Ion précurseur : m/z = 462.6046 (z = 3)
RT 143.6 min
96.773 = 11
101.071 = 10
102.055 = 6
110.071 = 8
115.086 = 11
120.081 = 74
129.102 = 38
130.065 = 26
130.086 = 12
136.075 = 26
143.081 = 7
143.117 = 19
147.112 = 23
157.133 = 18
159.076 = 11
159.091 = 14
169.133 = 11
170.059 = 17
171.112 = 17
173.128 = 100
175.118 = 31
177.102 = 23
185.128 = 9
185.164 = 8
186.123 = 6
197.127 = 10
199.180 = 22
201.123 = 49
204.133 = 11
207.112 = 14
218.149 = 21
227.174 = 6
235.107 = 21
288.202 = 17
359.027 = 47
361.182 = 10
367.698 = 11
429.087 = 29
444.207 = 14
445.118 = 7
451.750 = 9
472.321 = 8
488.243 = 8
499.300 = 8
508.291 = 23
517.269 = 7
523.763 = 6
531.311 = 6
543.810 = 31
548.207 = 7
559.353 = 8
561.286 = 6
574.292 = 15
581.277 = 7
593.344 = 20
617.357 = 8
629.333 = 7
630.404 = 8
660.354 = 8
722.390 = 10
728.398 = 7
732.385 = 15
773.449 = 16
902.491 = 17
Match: SLVALEGK[Carbamidomethyl]IAEAK
Confidence: likely, 70%
Other contenders: something else - long shot, 30%
Precursor neutral mass: 1384.792 Da
Annotated peaks: 173.13 a2; 201.12 b2; 129.10 y1-H2O; 543.81 y10 2+; 508.29 y9 2+; 147.11 y1; 218.15 y2; 593.34 y11 2+; 902.49 y8; 773.45 y7; 130.09 y1-NH3; 451.75 y8 2+; 102.06 imm E; 531.31 y5

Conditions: Sample conditions: organism: Synechococcus; treatment: cyanophage infection. Proteolysis was carried out with trypsin. MS2 spectra: HCD, acquired on Q Exactive.